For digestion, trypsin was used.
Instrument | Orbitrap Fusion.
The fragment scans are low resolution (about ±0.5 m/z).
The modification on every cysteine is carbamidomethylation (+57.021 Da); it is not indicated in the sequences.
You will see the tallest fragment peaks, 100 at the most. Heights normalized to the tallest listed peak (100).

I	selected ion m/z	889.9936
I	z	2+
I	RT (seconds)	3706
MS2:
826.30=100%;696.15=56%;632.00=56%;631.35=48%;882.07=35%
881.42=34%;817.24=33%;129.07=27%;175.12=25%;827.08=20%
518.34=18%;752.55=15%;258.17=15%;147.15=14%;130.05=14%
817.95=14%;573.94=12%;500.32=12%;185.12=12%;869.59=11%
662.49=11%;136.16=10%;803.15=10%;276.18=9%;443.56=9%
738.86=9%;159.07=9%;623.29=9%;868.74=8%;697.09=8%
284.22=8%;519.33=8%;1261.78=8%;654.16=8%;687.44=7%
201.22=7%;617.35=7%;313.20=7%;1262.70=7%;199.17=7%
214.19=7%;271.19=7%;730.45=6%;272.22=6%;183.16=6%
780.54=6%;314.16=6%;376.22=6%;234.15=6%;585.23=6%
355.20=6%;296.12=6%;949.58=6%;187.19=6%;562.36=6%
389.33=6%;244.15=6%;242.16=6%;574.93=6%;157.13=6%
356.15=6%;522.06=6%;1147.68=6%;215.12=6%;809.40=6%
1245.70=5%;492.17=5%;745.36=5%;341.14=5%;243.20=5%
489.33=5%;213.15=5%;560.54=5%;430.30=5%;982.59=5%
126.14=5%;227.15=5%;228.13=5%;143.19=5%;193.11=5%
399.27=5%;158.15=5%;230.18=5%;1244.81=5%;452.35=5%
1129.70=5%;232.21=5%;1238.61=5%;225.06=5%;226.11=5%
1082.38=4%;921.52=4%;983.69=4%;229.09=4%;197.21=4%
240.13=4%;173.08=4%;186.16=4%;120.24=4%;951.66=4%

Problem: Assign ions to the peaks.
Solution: 147.15 -> y1 +K, 276.18 -> y2 +E, 389.33 -> y3 +I, 518.34 -> y4 +E, 780.54 -> y6 +FD, 313.20 -> b2 +RR, 573.94 -> b9^2, 1261.78 -> b10 +D, 631.35 -> b10^2, 696.15 -> b11^2 +E, 752.55 -> b12^2 +I, 817.24 -> b13^2 +E, 258.17 -> y2-H2O, 803.15 -> y13-H2O^2, 296.12 -> b2-NH3, 869.59 -> b7-NH3, 982.59 -> b8-NH3, 1129.70 -> b9-NH3, 129.07 -> a1 or y1-H2O, 500.32 -> y4-H2O or b8^2, 881.42 -> prec-H2O^2, 120.24 -> immonium F, 136.16 -> immonium Y, 519.33 -> y4 M+1, 1262.70 -> b10 M+1

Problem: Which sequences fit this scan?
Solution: RRPYTVILFDEIEK (99%)

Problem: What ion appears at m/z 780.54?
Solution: At m/z 780.54: y6, corresponding to the last 6 residues (FDEIEK), charge 1+.